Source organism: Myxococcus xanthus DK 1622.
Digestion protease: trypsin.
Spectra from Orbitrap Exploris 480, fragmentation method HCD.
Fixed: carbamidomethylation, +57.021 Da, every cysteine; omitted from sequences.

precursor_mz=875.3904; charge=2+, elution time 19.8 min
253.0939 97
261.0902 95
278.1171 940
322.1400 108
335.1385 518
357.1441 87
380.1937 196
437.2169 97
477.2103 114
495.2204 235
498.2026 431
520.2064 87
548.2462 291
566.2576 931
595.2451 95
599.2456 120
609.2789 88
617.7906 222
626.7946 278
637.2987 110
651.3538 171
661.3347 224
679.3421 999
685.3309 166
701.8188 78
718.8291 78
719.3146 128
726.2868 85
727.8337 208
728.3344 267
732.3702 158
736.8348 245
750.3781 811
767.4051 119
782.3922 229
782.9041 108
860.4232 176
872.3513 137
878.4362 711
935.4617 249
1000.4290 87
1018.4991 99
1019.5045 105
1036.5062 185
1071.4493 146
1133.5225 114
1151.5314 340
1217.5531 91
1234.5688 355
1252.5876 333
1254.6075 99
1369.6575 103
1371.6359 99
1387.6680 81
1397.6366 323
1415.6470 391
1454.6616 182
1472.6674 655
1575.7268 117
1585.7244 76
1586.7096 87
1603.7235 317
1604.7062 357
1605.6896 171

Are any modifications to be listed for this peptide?
No reportable modification.

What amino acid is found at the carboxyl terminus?
Glutamine (Q).

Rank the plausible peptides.
EIHDAIAQGTDTYGMQ
Assignment confidence: secure, 99%

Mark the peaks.
278.1171 y2
335.1385 y3
498.2026 y4
599.2456 y5
872.3513 y8
1071.4493 y10
380.1937 b3
495.2204 b4
566.2576 b5
679.3421 b6
750.3781 b7
878.4362 b8
935.4617 b9
1036.5062 b10
1151.5314 b11
1252.5876 b12
626.7946 b12(2+)
1415.6470 b13
1472.6674 b14
736.8348 b14(2+)
261.0902 y2-NH3
477.2103 b4-H2O
548.2462 b5-H2O
661.3347 b6-H2O
732.3702 b7-H2O
860.4232 b8-H2O
1018.4991 b10-H2O
1133.5225 b11-H2O
1234.5688 b12-H2O
617.7906 b12-H2O(2+)
1397.6366 b13-H2O
1454.6616 b14-H2O
727.8337 b14-H2O(2+)
253.0939 int. HD
322.1400 int. TYG
437.2169 int. IHDA
728.3344 b14-H2O(2+) M+1
1019.5045 b10-H2O M+1

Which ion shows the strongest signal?
m/z 679.3421 is assigned as b6, that is, the first 6 residues (EIHDAI), charge 1+.

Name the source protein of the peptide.
Twitching mobility protein (pilT, Q1DAU3), residues 326 to 341.

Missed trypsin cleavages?
None were missed.